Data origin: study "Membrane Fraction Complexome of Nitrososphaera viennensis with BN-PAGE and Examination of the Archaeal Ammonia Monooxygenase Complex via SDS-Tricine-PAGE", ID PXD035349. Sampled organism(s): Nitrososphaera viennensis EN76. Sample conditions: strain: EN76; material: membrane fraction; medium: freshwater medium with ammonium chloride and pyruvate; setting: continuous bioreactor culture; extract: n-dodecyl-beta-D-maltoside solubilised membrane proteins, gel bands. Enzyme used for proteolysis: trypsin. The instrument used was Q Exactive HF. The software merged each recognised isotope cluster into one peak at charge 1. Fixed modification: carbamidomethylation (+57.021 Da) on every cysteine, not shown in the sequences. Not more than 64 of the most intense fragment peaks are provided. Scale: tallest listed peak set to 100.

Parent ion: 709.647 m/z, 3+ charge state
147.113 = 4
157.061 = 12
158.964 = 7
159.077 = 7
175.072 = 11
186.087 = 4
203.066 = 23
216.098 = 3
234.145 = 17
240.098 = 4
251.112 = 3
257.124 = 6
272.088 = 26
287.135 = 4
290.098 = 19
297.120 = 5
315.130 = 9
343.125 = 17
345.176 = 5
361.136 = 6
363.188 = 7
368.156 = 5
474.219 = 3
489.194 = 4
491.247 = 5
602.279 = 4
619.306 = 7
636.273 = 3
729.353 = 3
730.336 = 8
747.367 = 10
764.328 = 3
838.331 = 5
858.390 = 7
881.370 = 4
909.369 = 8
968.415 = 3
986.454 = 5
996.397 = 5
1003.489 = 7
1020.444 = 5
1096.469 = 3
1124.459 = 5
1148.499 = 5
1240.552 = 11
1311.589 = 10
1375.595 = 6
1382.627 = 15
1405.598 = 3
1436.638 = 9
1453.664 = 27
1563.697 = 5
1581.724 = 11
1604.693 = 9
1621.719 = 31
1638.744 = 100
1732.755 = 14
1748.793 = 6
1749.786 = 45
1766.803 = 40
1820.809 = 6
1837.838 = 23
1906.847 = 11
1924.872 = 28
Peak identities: none
Best match: no reliable match